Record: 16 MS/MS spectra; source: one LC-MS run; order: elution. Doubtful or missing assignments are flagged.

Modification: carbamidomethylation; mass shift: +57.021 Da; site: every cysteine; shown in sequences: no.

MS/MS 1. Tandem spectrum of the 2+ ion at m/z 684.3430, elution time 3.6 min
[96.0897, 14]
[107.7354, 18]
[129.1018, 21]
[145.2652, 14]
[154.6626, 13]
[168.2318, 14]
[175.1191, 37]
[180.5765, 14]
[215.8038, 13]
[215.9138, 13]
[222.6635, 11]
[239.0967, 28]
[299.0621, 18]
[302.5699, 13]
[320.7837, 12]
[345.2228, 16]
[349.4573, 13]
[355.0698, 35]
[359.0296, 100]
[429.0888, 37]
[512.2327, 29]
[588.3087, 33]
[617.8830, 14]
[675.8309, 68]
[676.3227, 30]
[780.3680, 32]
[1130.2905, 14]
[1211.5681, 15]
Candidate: RGVNTHDNEVAR (0.75); else anything else (0.25)
Fragment annotation: {"parent-NH3²⁺": 675.8309, "y1": 175.1191, "y5": 588.3087, "b7": 780.3680, "b9²⁺": 512.2327, "y3": 345.2228, "y11": 1211.5681}

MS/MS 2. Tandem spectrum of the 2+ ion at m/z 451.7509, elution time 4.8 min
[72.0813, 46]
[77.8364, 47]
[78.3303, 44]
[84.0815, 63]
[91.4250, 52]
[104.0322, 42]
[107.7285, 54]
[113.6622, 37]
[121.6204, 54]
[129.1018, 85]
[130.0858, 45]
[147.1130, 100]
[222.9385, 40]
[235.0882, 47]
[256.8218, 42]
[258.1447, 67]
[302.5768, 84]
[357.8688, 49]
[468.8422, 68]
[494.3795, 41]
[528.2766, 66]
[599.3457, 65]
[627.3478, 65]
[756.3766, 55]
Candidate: REEIVEK (0.55); else anything else (0.45)
Fragment annotation: {"y1": 147.1130, "y1-H2O": 129.1018, "y2-H2O": 258.1447, "b4": 528.2766, "y5-H2O": 599.3457, "b5": 627.3478, "immonium K-NH3": 84.0815, "b6": 756.3766, "immonium V": 72.0813, "y1-NH3": 130.0858}

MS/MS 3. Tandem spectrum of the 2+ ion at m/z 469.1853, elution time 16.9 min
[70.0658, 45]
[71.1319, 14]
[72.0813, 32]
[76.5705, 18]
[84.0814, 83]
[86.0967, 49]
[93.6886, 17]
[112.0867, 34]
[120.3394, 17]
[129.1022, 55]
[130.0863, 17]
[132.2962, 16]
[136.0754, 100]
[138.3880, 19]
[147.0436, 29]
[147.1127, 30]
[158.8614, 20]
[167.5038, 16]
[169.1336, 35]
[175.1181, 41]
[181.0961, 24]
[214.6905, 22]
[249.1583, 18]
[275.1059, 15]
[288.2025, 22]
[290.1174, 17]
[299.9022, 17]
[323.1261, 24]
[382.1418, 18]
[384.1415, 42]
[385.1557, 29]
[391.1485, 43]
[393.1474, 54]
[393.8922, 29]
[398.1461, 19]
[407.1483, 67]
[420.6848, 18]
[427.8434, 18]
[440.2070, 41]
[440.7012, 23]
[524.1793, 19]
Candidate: no confident match

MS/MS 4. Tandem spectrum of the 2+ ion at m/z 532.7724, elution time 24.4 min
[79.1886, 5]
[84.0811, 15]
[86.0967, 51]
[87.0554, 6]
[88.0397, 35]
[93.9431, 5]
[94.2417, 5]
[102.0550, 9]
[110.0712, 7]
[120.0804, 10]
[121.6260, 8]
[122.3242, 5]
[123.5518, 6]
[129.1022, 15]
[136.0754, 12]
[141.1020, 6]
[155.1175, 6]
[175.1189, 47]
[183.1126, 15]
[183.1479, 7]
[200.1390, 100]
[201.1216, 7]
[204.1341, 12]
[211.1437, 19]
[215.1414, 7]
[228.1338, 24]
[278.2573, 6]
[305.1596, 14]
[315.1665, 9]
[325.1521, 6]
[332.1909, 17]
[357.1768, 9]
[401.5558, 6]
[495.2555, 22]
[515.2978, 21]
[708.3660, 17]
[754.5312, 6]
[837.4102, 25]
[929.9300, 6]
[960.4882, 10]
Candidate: no confident match

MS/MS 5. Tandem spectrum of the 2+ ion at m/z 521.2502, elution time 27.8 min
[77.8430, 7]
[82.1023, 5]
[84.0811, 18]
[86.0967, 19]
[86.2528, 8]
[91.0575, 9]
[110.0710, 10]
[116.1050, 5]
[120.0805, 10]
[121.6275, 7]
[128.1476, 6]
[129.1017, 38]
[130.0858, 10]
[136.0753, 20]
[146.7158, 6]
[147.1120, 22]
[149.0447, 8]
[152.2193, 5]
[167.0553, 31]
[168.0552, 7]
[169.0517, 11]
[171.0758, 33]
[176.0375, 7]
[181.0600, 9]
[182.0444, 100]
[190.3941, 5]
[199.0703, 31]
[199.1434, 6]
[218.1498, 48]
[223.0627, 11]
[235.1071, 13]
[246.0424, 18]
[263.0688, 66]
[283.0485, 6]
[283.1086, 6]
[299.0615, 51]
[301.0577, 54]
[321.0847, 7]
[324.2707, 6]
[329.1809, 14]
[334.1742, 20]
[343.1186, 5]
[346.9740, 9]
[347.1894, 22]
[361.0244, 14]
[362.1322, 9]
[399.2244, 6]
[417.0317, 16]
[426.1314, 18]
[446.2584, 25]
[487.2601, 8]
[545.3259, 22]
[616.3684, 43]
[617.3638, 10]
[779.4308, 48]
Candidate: unassigned

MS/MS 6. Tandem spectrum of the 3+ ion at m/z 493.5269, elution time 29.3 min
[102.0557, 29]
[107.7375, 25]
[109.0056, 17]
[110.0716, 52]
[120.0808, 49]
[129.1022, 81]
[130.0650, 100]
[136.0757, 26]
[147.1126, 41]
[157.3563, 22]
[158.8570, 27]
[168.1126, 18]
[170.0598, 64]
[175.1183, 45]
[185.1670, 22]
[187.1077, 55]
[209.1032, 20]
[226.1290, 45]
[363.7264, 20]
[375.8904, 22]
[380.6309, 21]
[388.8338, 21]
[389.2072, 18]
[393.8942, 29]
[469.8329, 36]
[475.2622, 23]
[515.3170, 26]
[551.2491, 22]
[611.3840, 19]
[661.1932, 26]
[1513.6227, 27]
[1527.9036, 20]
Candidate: no peptide assigned

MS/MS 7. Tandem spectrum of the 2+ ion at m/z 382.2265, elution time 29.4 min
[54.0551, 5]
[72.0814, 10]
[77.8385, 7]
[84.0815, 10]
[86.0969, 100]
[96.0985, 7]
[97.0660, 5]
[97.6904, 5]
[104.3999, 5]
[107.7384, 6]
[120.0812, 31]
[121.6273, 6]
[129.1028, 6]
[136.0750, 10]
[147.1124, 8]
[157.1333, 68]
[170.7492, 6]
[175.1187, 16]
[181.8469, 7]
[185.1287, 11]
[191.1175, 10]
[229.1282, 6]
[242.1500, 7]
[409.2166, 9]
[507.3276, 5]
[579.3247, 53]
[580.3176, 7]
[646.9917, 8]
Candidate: ALGLYAR (0.30); else anything else (0.70)
Fragment annotation: {"immonium L/I": 86.0969, "a2": 157.1333, "y5": 579.3247, "y1": 175.1187, "b2": 185.1287, "immonium Y": 136.0750, "y3": 409.2166, "b3": 242.1500, "y2-NH3": 229.1282}

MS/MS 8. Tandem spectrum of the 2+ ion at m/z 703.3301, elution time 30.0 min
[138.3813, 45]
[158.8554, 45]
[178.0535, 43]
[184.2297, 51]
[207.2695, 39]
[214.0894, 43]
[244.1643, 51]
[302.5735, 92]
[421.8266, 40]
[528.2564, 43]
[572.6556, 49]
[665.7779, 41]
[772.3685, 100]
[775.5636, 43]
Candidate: not identified

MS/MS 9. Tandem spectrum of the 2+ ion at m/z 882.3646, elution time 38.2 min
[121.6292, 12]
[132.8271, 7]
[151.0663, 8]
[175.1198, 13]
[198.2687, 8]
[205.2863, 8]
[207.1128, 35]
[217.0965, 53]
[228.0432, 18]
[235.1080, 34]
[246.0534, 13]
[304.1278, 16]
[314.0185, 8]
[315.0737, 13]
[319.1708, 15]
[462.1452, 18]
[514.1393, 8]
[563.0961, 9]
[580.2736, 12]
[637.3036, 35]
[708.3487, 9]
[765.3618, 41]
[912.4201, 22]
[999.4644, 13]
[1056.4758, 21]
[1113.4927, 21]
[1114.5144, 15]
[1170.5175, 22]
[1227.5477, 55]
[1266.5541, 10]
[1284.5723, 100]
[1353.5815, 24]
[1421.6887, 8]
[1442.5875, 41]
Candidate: unidentified

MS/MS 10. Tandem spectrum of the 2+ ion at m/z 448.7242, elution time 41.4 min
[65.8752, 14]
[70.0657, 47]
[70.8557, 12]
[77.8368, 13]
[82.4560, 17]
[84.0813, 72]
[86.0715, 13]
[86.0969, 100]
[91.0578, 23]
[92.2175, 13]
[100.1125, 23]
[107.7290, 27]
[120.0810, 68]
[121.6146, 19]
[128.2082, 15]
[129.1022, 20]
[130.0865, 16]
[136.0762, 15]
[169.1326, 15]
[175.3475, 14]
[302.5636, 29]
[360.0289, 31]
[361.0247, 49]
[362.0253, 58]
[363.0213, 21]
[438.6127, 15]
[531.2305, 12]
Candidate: no reliable match

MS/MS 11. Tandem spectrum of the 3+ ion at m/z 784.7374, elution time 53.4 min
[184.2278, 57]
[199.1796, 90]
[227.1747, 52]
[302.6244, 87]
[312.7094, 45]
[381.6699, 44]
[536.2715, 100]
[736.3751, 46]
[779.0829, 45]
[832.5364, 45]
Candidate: LITDLKGKDPDDAFSSIPYEK (0.60); else anything else (0.40)
Fragment annotation: {"y4": 536.2715, "a2": 199.1796, "b2": 227.1747, "y6": 736.3751}

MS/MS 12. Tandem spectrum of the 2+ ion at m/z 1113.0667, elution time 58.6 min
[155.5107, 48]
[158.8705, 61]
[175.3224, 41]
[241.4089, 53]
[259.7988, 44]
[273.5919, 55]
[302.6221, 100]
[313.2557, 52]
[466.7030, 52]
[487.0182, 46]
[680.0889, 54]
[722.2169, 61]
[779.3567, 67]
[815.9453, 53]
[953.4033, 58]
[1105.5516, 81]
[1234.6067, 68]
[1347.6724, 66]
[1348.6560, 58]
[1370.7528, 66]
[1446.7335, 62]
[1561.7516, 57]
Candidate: no reliable match

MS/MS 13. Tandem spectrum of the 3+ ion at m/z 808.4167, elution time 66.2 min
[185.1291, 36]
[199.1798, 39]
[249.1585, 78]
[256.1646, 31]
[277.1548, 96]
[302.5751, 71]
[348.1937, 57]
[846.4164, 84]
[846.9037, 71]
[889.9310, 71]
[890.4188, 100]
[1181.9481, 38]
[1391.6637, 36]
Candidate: YLAIAISPGFEDGKDDVVEGTVK (0.60); else anything else (0.40)
Fragment annotation: {"b2": 277.1548, "y16²⁺": 846.4164, "a2": 249.1585, "b16²⁺": 846.9037, "y17²⁺": 889.9310, "b3": 348.1937, "internal LA": 185.1291, "internal AIA": 256.1646}

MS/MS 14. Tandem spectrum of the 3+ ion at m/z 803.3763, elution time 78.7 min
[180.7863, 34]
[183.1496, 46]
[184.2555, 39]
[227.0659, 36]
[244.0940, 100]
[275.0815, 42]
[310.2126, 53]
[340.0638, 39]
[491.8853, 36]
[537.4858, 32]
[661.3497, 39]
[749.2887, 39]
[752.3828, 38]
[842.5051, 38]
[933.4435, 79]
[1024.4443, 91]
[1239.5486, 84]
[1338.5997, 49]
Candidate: no reliable match

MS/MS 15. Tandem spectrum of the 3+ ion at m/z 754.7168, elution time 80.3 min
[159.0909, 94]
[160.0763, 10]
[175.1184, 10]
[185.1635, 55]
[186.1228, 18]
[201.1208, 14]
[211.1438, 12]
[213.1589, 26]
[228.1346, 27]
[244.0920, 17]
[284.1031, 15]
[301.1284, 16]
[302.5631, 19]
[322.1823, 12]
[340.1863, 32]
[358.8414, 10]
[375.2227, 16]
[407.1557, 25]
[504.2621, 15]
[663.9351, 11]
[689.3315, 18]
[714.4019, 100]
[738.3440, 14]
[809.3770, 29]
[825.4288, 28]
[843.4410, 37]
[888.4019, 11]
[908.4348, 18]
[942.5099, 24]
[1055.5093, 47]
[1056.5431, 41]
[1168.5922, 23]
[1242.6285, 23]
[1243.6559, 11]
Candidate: unassigned

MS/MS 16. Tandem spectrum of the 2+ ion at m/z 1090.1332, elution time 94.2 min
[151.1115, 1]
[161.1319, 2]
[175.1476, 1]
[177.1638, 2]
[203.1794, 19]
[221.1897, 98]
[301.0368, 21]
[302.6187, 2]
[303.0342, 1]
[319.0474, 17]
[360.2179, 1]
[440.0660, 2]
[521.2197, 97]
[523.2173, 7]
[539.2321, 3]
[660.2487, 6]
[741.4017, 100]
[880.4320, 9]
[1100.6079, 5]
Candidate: no peptide assigned

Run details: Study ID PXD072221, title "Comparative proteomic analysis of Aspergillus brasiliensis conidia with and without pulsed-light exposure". Sample organism: Aspergillus brasiliensis CBS 101740. The sample: strain: CBS 101740; material: conidia; treatment: untreated control; dose: 0 J/cm2. The proteins underwent trypsin digestion. The data come from Q Exactive HF.